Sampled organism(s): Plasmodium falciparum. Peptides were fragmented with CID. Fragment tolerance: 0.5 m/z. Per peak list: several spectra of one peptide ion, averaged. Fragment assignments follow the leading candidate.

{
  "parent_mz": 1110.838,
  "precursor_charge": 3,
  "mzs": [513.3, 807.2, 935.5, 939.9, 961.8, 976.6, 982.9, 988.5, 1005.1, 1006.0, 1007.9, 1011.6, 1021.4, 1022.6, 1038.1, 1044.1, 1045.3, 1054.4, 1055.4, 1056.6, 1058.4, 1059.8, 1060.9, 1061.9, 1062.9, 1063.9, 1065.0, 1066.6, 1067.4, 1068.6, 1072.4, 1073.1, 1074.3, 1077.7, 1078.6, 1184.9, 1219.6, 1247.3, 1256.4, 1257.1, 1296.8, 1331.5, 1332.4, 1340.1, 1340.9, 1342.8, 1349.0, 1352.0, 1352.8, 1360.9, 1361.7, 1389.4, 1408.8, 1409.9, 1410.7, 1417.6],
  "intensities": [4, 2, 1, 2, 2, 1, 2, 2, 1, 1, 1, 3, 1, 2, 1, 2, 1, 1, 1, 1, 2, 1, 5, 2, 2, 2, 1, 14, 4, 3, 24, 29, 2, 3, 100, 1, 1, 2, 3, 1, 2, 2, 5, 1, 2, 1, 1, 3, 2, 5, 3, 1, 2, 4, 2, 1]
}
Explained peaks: {"parent-H3PO4+++": 1078.6, "y29+++": 1073.1, "b25-H3PO4++": 1360.9, "b25++": 1409.9, "y5": 513.3, "b24++": 1352.0, "y26-H3PO4++": 1408.8, "y28+++": 1044.1, "y14++": 807.2}
Assignment: NSSQHSVGSHS[+79.9663]VSSQEHKKEHSTHDLPAGR, probability 20% / NSSQHSVGS[+79.9663]HSVSSQEHKKEHSTHDLPAGR, probability 20% / NSSQHS[+79.9663]VGSHSVSSQEHKKEHSTHDLPAGR, probability 10% / NS[+79.9663]SQHSVGSHSVSSQEHKKEHSTHDLPAGR, probability 10%